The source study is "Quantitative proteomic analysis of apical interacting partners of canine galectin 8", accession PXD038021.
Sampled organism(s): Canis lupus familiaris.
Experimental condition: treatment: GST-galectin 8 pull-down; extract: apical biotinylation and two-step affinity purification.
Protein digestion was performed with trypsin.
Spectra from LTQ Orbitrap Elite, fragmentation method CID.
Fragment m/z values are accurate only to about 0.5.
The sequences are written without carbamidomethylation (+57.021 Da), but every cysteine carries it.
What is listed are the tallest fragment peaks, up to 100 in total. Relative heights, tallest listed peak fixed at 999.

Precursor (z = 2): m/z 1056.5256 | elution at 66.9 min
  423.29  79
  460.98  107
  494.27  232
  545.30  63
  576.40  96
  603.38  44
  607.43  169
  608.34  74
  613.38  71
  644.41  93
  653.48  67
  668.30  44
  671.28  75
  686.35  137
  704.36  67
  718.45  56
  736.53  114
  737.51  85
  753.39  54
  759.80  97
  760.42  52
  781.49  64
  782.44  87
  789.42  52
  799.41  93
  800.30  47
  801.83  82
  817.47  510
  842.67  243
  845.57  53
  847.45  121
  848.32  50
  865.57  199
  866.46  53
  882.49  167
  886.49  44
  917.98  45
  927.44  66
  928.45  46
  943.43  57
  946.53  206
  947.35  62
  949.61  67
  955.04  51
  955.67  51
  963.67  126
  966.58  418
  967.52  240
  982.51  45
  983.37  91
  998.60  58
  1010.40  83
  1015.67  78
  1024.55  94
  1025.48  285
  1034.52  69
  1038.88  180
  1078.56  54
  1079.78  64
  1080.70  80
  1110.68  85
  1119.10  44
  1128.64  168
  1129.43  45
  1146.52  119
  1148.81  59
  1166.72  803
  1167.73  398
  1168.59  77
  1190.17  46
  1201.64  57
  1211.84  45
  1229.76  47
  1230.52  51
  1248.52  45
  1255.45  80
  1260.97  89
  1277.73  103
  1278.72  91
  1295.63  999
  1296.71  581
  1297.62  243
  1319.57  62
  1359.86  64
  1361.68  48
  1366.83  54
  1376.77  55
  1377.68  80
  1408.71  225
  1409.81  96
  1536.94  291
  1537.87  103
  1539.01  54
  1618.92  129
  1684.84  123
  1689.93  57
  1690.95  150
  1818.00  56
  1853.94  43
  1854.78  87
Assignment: ADLEM(+15.99)QIESLTEELAYLK, probability 0.85; SDLEMQIESLTEELAYLK, probability 0.05
Chemical formula: C92H150N20O34S | Theoretical neutral mass: 2111.0344 Da | Mass error: +1.1 ppm | Neutral mass: 2111.037 Da | Residues whose order the peaks leave open: A1-D2, L3-E4, Y16-K18
Peak annotations, taking the likeliest candidate: 1295.63 = y11+, 1166.72 = y10+, 1296.71 = y11+ isotope, 817.47 = b7+, 966.58 = y8+, 1167.73 = y10+ isotope, 1536.94 = y13+, 842.67 = y14++, 967.52 = y8+ isotope, 494.27 = y4+, 1408.71 = y12+, 946.53 = b8+, 865.57 = y7+, 607.43 = y5+, 1128.64 = b10-H2O+, 686.35 = b6-H2O+, 1618.92 = b14+, 963.67 = y16++, 847.45 = y7-H2O+, 1146.52 = b10+, 736.53 = y6+, 1277.73 = y11-H2O+, 1537.87 = y13+ isotope, 576.40 = b5+, 1409.81 = y12+ isotope, 799.41 = b7-H2O+, 423.29 = y3+, 1015.67 = b9-H2O+, 608.34 = y5+ isotope, 704.36 = b6+, 949.61 = y8-NH3+, 1079.78 = y9+, 947.35 = b8+ isotope, 1148.81 = y10-H2O+, 1689.93 = b15+, 718.45 = y6-H2O+, 1376.77 = b12+, 866.46 = y7+ isotope, 789.42 = a7+, 848.32 = y7-H2O+ isotope, 800.30 = b7-H2O+ isotope, 1229.76 = b11-H2O+